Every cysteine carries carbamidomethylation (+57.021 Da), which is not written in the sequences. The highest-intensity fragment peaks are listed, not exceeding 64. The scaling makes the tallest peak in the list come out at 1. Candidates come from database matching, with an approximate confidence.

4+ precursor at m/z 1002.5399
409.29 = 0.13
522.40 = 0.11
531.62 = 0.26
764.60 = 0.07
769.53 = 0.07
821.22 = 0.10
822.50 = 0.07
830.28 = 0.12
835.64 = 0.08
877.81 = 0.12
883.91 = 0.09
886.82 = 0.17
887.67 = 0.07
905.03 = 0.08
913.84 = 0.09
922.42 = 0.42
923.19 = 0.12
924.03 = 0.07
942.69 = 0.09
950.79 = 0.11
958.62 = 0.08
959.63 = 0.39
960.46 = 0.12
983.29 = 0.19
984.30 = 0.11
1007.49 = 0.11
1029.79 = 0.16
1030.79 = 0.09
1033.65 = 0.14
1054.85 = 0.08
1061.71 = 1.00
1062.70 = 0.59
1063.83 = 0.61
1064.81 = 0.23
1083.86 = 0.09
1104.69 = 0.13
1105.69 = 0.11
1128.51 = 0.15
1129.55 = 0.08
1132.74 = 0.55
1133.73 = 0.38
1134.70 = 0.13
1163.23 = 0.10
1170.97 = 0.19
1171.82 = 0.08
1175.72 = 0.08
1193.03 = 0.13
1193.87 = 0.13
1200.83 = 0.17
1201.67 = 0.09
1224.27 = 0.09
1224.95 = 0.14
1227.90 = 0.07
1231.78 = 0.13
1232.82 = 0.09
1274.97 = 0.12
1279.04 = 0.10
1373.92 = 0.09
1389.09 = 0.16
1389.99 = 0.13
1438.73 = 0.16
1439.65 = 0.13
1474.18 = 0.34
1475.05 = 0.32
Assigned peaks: y3 409.29 | y4 522.40 | y6 764.60 | y7 835.64 | y9 1061.71 | y9^2 531.62 | y10 1132.74 | y11 1231.78 | b10 958.62 | b11 1029.79 | b17^2 830.28 | b18^2 886.82 | b19^2 922.42 | b20^2 950.79 | b21^2 1007.49 | b22^2 1063.83 | b23^2 1128.51 | b24^2 1193.03 | b27^2 1389.09 | b28^2 1438.73 | b29^2 1474.18 | b11+i 1030.79 | y9+i 1062.70 | y10+i 1133.73 | y11+i 1232.82
Putative IDs:
1. KVALLTAGGFAPCLSTAIAGLIEEYTQVAPEAEIIAYR | 0.90
Formula: C182H292N44O55S | Calculated mass: 4006.1125 Da | Matched intensity: 56% | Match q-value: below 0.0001 | From protein: Pyrophosphate--fructose 6-phosphate 1-phosphotransferase (pfp, U1FG64) | Protein's organism: Cutibacterium granulosum | Neutral mass: 4006.130 Da

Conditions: The sample was obtained from Cutibacterium granulosum DSM 20700. The protein sample was treated with trypsin for digestion. Spectra were acquired by CID fragmentation; the instrument was Orbitrap Fusion Lumos. Fragment tolerance: 0.5 m/z.